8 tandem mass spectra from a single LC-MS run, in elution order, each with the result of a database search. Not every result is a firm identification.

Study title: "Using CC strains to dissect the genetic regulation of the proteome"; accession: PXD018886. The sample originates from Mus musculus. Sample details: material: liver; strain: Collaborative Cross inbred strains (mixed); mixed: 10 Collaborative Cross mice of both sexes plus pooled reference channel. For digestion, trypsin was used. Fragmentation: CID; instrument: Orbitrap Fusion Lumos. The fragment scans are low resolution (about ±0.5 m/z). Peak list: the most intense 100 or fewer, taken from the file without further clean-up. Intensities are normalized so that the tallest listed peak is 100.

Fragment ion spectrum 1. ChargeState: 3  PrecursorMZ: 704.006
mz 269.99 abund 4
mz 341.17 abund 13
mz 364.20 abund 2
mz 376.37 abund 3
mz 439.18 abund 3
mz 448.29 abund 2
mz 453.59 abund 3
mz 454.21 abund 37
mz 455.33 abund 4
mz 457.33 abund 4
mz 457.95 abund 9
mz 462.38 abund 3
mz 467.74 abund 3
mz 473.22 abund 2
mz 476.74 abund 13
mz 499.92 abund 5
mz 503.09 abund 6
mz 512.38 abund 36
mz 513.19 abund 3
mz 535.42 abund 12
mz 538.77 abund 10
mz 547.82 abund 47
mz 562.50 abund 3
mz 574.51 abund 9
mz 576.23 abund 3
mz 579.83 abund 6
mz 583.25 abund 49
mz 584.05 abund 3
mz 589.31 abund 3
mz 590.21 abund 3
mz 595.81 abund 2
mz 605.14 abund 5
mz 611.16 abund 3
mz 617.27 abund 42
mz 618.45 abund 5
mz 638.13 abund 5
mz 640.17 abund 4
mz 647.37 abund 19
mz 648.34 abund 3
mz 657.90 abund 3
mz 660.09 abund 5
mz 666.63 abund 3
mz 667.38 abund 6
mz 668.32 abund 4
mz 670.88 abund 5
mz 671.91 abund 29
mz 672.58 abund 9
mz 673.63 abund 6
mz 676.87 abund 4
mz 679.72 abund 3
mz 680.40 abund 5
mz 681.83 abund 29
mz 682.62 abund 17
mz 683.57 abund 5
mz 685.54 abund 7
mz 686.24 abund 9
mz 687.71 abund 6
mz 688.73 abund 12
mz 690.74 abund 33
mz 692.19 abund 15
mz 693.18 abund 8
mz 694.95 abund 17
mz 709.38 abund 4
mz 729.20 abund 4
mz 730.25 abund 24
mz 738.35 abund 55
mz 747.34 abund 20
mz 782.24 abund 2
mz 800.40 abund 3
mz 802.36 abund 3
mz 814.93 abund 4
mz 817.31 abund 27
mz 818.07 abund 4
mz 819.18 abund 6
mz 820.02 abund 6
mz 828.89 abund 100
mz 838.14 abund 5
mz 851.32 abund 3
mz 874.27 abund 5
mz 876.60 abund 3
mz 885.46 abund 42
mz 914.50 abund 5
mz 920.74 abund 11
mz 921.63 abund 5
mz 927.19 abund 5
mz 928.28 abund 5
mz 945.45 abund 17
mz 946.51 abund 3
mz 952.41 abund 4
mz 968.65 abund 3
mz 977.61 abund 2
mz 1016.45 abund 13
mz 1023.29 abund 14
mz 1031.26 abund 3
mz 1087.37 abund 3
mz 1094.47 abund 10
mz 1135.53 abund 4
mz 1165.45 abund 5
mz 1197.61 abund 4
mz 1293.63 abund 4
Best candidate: [TMT6plex]-YEGSGDGGAAAQSLYIANH [99%]
Molecular formula: C88[13C]4H137N24[15N]O32; Bonds covered: 10 of 18; Neutral mass: 2108.996 Da; Specificity: one end was not made by the enzyme; Residues whose order the peaks leave open: Y1-G8, N18-H19
Fragment ions:
269.99,y_2
341.17,y_3
454.21,y_4
617.27,y_5
730.25,y_6
817.31,y_7
945.45,y_8
1016.45,y_9
579.83,y_11(2+)
952.41,b_8
476.74,b_8(2+)
1023.29,b_9
512.38,b_9(2+)
1094.47,b_10
547.82,b_10(2+)
1165.45,b_11
583.25,b_11(2+)
1293.63,b_12
647.37,b_12(2+)
690.74,b_13(2+)
747.34,b_14(2+)
828.89,b_15(2+)
885.46,b_16(2+)
920.74,b_17(2+)
535.42,y_10-18(2+)
538.77,b_10-18(2+)
574.51,b_11-18(2+)
681.83,b_13-18(2+)
738.35,b_14-18(2+)
455.33,y_4 13C
618.45,y_5 13C
946.51,y_8 13C

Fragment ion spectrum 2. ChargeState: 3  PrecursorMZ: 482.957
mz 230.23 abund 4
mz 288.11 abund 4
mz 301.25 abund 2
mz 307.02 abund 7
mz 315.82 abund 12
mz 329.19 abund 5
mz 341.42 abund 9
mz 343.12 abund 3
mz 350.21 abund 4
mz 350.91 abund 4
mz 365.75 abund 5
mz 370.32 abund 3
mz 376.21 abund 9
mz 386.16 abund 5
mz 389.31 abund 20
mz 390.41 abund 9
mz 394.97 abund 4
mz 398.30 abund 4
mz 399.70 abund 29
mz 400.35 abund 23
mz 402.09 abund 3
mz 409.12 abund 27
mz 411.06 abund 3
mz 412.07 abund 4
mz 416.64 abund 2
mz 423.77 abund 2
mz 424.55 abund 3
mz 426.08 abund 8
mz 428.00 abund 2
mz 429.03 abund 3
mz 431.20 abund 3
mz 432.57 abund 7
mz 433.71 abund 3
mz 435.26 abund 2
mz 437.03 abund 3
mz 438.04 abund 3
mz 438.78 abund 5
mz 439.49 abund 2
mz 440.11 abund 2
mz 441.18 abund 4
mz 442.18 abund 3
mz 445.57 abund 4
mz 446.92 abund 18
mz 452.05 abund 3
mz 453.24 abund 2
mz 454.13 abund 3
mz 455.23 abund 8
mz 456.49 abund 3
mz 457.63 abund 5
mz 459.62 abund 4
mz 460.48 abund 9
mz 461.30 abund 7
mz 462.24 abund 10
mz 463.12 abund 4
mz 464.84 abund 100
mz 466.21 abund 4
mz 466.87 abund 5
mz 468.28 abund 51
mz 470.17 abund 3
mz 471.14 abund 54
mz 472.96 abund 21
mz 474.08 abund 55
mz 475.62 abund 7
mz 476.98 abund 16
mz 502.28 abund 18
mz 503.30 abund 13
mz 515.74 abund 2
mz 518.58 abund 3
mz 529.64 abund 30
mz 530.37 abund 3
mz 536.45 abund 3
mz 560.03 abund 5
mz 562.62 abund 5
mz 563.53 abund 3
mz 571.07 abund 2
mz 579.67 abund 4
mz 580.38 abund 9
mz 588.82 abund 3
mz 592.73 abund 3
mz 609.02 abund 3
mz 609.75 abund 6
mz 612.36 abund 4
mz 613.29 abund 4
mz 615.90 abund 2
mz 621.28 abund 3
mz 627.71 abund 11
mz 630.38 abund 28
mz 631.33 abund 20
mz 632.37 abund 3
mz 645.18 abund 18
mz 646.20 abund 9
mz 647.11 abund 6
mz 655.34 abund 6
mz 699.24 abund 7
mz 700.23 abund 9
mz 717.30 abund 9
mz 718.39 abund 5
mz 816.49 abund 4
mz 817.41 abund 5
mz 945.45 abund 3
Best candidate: [TMT6plex]-EVATSVQLTLR picked at isotope +1 [95%]
Molecular formula: C60[13C]4H113N16[15N]O20; Bonds covered: 4 of 10; Neutral mass: 1445.849 Da (M+1 peak); Residues whose order the peaks leave open: E1-S5, T9-R11
Fragment ions:
389.31,y_3
502.28,y_4
315.82,y_5(2+)
717.30,b_5
472.96,b_7(2+)
529.64,b_8(2+)
399.70,b_6-18(2+) or y_7-18(2+)
409.12,y_7(2+) or b_6(2+)
630.38,b_4 or y_5
476.98,precursor-18(3+)
718.39,b_5 13C

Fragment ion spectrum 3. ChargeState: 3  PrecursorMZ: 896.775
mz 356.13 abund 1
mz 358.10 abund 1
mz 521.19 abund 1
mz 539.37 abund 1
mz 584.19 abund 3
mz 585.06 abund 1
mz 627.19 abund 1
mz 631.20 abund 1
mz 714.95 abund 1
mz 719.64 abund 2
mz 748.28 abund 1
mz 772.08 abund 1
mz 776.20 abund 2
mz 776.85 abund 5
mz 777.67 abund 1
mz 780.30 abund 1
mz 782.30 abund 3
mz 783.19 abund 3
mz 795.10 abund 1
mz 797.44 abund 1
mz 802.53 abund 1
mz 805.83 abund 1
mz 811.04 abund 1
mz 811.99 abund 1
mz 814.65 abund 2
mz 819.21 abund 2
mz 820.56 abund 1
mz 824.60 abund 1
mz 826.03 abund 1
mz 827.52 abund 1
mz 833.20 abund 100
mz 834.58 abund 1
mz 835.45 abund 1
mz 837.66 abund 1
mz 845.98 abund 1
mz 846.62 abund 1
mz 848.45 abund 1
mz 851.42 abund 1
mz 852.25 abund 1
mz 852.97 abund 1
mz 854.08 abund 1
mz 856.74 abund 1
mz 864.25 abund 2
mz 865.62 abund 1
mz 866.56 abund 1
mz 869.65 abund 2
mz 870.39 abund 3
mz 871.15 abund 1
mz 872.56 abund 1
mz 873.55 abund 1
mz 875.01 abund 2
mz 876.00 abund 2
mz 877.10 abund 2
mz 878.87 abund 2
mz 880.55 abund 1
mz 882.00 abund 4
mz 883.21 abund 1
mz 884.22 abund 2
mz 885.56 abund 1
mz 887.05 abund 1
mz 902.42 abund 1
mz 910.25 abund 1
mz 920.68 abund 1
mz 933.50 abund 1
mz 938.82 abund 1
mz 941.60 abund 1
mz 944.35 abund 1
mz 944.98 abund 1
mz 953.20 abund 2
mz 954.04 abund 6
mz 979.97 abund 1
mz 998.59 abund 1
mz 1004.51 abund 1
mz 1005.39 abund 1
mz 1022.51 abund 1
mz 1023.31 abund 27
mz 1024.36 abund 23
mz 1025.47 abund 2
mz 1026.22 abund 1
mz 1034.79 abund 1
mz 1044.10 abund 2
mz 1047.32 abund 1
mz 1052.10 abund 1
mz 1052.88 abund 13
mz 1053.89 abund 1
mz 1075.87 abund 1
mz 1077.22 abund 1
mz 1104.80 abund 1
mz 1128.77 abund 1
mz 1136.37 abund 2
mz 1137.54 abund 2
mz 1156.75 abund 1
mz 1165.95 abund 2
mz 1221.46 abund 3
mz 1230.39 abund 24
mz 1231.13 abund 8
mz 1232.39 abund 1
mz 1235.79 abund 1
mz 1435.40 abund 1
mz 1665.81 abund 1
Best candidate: [TMT6plex]-M[Oxidation]LSHDPDPNGELLPGSPTPEEPI picked at isotope +1 [75%] or [TMT6plex]-M[Oxidation]LSHDPDPN[Deamidated]GELLPGSPTPEEPI [10%] or another sequence or form [15%]
A deamidated peptide is hard to tell from a heavier isotope of the unmodified one.
Neutral mass: 2687.303 Da (M+1 peak)
Fragment ions (first sequence):
584.19,y_5
782.30,y_7
776.85,b_12(2+)
833.20,b_13(2+)
1052.88,b_18(2+)
1165.95,b_20(2+)
1230.39,b_21(2+)
1023.31,y_10 or b_7-18
585.06,y_5 13C

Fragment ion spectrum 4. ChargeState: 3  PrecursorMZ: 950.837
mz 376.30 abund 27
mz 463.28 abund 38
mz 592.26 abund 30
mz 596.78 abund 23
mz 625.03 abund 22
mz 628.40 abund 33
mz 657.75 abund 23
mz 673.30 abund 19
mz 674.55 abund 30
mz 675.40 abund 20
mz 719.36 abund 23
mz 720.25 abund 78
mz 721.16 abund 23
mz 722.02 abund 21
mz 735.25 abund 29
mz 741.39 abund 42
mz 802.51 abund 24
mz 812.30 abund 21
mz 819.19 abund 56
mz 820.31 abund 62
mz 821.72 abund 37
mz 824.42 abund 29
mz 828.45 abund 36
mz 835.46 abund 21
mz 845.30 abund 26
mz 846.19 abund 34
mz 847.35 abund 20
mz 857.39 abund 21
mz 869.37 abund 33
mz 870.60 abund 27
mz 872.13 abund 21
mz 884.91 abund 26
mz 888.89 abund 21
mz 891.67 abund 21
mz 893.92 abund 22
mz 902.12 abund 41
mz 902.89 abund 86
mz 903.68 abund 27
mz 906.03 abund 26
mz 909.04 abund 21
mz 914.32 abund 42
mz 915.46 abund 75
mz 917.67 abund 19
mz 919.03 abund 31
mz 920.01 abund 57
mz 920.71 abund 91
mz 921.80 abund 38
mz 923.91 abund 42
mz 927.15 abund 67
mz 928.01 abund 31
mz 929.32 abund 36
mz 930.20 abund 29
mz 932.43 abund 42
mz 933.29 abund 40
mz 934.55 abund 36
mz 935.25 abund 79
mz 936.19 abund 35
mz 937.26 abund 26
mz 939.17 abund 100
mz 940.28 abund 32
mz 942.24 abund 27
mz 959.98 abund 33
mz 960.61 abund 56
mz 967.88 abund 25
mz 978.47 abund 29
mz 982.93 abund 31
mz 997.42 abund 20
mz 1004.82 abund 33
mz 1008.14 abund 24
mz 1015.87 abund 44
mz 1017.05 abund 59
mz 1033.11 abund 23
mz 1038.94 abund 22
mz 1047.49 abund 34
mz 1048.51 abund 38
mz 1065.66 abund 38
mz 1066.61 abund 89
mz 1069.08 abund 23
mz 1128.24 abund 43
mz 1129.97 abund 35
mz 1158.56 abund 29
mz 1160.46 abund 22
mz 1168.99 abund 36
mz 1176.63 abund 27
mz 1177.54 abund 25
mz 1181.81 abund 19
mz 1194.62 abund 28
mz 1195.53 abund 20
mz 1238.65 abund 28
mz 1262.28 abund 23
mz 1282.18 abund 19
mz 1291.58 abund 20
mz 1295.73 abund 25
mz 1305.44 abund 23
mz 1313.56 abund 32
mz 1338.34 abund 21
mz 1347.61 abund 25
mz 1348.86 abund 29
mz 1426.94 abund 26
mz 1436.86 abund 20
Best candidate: [TMT6plex]-VWLLQQYSGMTHEDIVQESK[TMT6plex] picked at isotope +1 [99%]
Molecular formula: C122[13C]8H203N29[15N]2O38S; Bonds covered: 14 of 19; Neutral mass: 2849.489 Da (M+1 peak); Residues whose order the peaks leave open: V1-L3, S8-T11
Fragment ions:
376.30,y_1
463.28,y_2
592.26,y_3
720.25,y_4
932.43,y_6
1047.49,y_7
1176.63,y_8
1313.56,y_9
845.30,y_13(2+)
927.15,y_14(2+)
628.40,b_3
741.39,b_4
869.37,b_5
997.42,b_6
1160.46,b_7
902.12,b_13(2+)
1015.87,b_15(2+)
1065.66,b_16(2+)
1129.97,b_17(2+)
1158.56,y_8-18
721.16,y_4 13C
1177.54,y_8 13C

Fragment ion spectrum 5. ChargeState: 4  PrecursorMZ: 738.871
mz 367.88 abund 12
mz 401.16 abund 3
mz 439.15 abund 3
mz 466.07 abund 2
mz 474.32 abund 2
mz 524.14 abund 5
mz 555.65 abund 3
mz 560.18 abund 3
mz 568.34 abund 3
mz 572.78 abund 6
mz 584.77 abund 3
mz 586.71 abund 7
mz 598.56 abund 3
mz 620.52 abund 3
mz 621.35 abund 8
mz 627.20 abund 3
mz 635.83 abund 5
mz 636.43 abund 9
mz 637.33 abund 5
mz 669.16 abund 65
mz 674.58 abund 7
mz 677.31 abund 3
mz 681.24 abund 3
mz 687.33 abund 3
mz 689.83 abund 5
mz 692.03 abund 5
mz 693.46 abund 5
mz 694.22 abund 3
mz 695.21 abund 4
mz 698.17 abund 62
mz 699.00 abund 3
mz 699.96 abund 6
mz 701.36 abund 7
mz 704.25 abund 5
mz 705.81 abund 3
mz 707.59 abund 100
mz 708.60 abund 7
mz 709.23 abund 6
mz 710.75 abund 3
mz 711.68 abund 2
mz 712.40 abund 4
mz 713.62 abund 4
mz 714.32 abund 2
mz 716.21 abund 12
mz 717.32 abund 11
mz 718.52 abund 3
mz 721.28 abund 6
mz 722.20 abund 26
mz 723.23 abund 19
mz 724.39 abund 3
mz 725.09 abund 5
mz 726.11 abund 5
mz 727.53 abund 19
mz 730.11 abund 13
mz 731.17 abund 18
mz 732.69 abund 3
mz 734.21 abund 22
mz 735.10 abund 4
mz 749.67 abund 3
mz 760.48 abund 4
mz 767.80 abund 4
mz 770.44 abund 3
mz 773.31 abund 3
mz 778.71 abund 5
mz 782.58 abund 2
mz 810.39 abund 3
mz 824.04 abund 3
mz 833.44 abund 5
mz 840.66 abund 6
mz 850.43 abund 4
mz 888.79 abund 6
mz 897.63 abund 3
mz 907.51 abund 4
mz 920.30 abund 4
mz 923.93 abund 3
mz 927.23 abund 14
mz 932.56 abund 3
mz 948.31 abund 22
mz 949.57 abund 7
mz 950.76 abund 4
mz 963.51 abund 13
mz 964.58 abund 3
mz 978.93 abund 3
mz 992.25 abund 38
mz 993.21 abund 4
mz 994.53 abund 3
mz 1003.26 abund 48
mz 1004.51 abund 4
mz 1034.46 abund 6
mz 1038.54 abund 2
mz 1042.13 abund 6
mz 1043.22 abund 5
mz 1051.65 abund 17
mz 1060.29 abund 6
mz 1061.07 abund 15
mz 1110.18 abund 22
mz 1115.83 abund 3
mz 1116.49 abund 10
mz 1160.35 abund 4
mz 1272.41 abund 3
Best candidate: [TMT6plex]-PMYTPEPDIC[Carbamidomethyl]HELLGHVPLFSDR [99%]
Molecular formula: C130[13C]4H203N32[15N]O38S2; Bonds covered: 8 of 22; Neutral mass: 2951.455 Da; Residues whose order the peaks leave open: P1-T4, P5-E6, P7-D8, I9-L14, P18-L19, F20-R23
Fragment ions:
524.14,y_4
734.21,y_6
367.88,y_6(2+)
833.44,y_7
1003.26,y_17(2+)
669.16,y_17(3+)
1116.49,y_19(2+)
722.20,b_4
948.31,b_6
1160.35,b_8
963.51,b_14(2+)
992.25,b_15(2+)
707.59,b_16(3+)
1110.18,b_17(2+)
716.21,y_6-18
1051.65,b_16-18(2+)
735.10,y_6 13C

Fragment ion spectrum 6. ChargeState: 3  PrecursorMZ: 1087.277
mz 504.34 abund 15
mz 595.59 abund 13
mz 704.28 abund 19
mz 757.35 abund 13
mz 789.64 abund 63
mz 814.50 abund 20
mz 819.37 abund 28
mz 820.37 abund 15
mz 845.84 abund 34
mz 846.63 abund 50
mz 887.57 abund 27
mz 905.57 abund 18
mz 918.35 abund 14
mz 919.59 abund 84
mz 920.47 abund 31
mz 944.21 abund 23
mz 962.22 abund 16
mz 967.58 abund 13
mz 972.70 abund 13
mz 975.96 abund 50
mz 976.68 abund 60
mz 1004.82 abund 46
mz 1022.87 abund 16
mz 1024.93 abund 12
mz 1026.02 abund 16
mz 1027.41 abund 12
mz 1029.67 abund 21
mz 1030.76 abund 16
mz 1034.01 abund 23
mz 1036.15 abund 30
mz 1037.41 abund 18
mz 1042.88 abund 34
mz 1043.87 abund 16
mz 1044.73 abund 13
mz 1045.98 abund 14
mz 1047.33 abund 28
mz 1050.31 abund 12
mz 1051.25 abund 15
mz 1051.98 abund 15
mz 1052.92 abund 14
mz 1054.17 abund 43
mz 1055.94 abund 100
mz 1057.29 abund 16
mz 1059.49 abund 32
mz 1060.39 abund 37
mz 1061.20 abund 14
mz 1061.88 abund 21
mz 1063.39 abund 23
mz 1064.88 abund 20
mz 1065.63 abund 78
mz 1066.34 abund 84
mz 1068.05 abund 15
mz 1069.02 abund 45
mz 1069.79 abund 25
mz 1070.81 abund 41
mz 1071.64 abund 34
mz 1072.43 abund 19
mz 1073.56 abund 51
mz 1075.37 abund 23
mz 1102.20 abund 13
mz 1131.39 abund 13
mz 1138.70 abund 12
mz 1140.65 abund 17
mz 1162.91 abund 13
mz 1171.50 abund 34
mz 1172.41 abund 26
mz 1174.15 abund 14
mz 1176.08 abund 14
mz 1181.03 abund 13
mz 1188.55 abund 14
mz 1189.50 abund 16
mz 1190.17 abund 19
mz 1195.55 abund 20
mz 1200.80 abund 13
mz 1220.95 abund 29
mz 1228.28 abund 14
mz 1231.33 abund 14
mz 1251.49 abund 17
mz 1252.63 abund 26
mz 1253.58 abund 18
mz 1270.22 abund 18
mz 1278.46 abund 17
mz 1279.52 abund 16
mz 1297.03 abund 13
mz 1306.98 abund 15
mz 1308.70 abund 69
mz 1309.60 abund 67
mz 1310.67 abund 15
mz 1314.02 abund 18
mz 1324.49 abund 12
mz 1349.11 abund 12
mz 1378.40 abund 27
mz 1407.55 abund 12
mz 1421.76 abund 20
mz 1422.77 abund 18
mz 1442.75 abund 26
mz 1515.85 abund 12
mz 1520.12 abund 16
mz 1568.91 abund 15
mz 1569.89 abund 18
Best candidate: [TMT6plex]-K[TMT6plex]LTLQM[Oxidation]PYQLFIGGEFVDAEGAK[TMT6plex] picked at isotope +1 [98%]
Molecular formula: C142[13C]12H243N30[15N]3O41S; Bonds covered: 14 of 22; Neutral mass: 3258.809 Da (M+1 peak); Residues whose order the peaks leave open: K1-Q5, P7-Y8, G14-E15, G21-K23
Fragment ions:
504.34,y_3
704.28,y_5
819.37,y_6
918.35,y_7
1065.63,y_8
1251.49,y_10
1308.70,y_11
1421.76,y_12
1568.91,y_13
905.57,y_15(2+)
1042.88,b_5
595.59,b_6(2+)
789.64,b_9(2+)
919.59,b_11(2+)
975.96,b_12(2+)
1004.82,b_13(2+)
1171.50,b_16(2+)
1278.46,b_18(2+)
1314.02,b_19(2+)
1378.40,b_20(2+)
1220.95,b_17(2+) or y_20-18(2+)
820.37,y_6 13C
1043.87,b_5 13C
1309.60,y_11 13C
1422.77,y_12 13C
1569.89,y_13 13C

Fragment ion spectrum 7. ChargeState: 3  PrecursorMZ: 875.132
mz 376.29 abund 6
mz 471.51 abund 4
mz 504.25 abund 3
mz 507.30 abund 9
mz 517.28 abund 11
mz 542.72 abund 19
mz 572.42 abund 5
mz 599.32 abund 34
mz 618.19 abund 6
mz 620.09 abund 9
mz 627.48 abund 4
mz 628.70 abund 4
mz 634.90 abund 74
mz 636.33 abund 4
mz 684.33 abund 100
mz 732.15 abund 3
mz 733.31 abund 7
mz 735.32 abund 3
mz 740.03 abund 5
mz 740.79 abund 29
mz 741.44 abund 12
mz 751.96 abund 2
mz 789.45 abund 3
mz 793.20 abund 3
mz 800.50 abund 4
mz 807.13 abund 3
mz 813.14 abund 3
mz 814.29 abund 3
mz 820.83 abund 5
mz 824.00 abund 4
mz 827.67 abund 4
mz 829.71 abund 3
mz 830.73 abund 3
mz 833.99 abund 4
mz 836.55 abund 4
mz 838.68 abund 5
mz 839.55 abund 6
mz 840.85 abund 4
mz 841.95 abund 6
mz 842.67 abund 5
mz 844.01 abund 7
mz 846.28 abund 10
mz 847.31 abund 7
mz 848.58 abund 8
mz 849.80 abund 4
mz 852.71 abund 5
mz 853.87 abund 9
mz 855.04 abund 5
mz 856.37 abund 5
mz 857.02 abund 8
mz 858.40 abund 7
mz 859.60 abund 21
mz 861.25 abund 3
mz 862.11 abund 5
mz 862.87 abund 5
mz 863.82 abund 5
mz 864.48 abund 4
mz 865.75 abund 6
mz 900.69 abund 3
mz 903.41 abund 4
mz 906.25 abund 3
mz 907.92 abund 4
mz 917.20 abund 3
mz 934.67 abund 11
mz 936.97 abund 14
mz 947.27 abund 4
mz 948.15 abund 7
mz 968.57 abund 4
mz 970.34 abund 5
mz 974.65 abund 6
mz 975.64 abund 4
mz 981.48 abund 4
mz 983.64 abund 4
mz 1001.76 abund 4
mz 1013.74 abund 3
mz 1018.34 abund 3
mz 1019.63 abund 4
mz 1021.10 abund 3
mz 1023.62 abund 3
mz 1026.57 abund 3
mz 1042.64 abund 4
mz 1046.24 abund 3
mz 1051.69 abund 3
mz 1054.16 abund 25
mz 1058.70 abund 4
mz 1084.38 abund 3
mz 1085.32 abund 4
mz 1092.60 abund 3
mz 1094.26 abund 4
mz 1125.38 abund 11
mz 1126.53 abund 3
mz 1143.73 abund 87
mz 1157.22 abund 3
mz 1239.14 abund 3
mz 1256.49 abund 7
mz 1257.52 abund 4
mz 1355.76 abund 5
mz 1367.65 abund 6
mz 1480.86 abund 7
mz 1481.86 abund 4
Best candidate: [TMT6plex]-N[Deamidated]SGMPPGAAAIAVLPVTLDTPMNR [90%]
Molecular formula: C111[13C]4H192N29[15N]O35S2; Bonds covered: 11 of 23; Neutral mass: 2622.374 Da; Residues whose order the peaks leave open: N1-M4, P5-A9, P15-T17, P21-R24
Fragment ions:
517.28,y_4
618.19,y_5
733.31,y_6
846.28,y_7
1143.73,y_10
1355.76,y_12
620.09,b_4
507.30,b_9(2+)
1084.38,b_10
542.72,b_10(2+)
599.32,b_11(2+)
634.90,b_12(2+)
1367.65,b_13
684.33,b_13(2+)
1480.86,b_14
740.79,b_14(2+)
1054.16,b_20(2+)
1125.38,y_10-18
936.97,b_18-18(2+)
1481.86,b_14 13C

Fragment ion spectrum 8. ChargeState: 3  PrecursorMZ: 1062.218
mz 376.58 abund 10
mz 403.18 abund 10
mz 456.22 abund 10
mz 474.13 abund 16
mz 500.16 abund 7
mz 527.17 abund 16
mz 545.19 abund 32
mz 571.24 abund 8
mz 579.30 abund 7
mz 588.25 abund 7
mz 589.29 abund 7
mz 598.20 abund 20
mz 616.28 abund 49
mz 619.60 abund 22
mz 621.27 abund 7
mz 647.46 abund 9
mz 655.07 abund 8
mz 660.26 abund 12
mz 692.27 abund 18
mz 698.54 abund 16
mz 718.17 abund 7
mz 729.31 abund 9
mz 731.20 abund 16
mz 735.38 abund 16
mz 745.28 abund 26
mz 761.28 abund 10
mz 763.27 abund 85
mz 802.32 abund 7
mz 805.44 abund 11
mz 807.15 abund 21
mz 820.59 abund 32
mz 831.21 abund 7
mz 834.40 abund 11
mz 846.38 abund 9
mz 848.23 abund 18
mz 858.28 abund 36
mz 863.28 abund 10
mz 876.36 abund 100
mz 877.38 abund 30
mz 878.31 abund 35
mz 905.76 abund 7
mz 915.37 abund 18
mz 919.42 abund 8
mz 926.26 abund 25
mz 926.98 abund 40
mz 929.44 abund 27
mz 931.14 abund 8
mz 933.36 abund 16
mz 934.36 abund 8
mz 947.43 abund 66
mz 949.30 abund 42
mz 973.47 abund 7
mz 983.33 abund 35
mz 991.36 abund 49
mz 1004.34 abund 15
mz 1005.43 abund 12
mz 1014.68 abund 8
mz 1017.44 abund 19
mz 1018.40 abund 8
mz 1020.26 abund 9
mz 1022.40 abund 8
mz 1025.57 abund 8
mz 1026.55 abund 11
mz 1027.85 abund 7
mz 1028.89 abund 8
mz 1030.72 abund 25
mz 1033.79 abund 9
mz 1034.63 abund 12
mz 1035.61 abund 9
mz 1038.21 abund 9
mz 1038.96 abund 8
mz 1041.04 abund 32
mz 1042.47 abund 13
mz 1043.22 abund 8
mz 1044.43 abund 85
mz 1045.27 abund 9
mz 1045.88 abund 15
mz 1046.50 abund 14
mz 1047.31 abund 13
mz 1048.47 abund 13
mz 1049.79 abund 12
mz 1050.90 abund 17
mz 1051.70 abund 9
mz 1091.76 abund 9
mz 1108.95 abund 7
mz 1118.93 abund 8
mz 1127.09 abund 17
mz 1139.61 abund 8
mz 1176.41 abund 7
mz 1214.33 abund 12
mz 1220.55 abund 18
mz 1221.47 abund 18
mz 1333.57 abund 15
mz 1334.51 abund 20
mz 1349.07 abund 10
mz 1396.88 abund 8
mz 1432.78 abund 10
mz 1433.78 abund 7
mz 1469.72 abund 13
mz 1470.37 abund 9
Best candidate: TK[TMT6plex]DQVAYSDASPFLVLSEASLEDLNSR [80%] or another sequence or form [20%]
Neutral mass: 3183.632 Da
Fragment ions:
846.38,y_7
933.36,y_8
1004.34,y_9
1220.55,y_11
1333.57,y_12
1432.78,y_13
619.60,b_9(2+)
655.07,b_10(2+)
698.54,b_11(2+)
820.59,b_13(2+)
926.98,b_15(2+)
983.33,b_16(2+)
1026.55,b_17(2+)
1349.07,b_23(2+)
915.37,y_8-18
934.36,y_8 13C
1005.43,y_9 13C
1433.78,y_13 13C